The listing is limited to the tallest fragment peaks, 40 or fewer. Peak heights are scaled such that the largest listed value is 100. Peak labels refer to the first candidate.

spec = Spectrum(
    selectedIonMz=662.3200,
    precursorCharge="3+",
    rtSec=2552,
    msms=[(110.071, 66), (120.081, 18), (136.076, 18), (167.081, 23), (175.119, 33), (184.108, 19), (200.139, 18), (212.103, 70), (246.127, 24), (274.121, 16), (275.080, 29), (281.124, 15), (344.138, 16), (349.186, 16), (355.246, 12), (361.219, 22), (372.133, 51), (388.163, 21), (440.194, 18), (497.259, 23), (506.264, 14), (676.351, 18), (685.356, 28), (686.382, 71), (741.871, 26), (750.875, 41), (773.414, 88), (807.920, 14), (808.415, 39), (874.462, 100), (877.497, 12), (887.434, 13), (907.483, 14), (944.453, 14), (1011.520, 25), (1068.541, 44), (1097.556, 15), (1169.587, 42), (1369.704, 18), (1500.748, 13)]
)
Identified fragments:
175.119	y1 +R
361.219	y3 +SV
686.382	y6 +PVE
773.414	y7 +S
874.462	y8 +T
1011.520	y9 +H
506.264	y9^2
1068.541	y10 +G
1169.587	y11 +T
1369.704	y13 +SL
685.356	y13^2
1500.748	y14 +M
750.875	y14^2
887.434	y16^2 +C[+57.0215]I
944.453	y17^2 +N
212.103	b2 +PN
372.133	b3 +C[+57.0215]
497.259	y9-H2O^2
676.351	y13-H2O^2
741.871	y14-H2O^2
184.108	a2
344.138	a3
246.127	internal C[+57.0215]I-CO
274.121	internal C[+57.0215]I
275.080	internal NC[+57.0215]
388.163	internal NC[+57.0215]I
110.071	immonium H
Suggested sequence: PNC[+57.0215]IMSLTGHTSPVESVR
Assignment confidence: good, 90%
Mods: carbamidomethylation on C3 | Calculated monoisotopic mass: 1983.9506 Da | Precursor error: -6.3 ppm | Bonds covered: 13 of 17 | Species: Homo sapiens | Precursor neutral mass: 1983.938 Da | Order not fixed by the main ion series: S6-L7, P13-E15, S16-V17

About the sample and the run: Organism: Homo sapiens. Conditions of this sample: strain: HEK293; material: cells; extract: total proteome; method: SILAC labelling; fraction: 07. Enzyme used for proteolysis: trypsin. The technique used to fragment the peptides was HCD.